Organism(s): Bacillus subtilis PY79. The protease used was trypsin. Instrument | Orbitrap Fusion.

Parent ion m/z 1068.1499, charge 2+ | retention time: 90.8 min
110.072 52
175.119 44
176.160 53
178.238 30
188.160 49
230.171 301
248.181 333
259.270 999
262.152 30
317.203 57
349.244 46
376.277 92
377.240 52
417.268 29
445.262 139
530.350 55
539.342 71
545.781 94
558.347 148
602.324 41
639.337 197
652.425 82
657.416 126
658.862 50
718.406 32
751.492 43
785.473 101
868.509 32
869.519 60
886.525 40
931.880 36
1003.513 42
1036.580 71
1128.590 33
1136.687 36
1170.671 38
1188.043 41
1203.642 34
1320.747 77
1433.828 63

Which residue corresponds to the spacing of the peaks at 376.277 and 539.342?
Peak-to-peak difference 163.065; matches tyrosine (Y), residue mass 163.063.

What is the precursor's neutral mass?
The expression (m/z − 1.00728) × 2 evaluates to 2134.285 Da.

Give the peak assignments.
376.277 [y1 +K[TMT6plex]], 539.342 [y2 +Y], 652.425 [y3 +L], 751.492 [y4 +V], 1136.687 [y8], 317.203 [b1 +[TMT6plex]-S], 445.262 [b2 +Q], 558.347 [b3 +L], 657.416 [b4 +V], 785.473 [b5 +Q], 886.525 [b6 +T], 1170.671 [b9 +IGN], 868.509 [b6-H2O], 417.268 [a2], 530.350 [a3], 230.171 [tag ion]

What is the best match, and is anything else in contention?
1. [TMT6plex]-SQLVQTIGNTIVLYK[TMT6plex]: confident, 99%

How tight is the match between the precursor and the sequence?
Theoretical m/z 1068.1456; mass error +4.0 ppm.

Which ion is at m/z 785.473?
At m/z 785.473: b5, corresponding to the first 5 residues (SQLVQ), charge 1+.

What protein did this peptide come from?
Probable RNA-binding protein YqeI (yqeI, P54454), residues 71 to 85.

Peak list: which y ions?
y1, y2, y3, y4 and y8.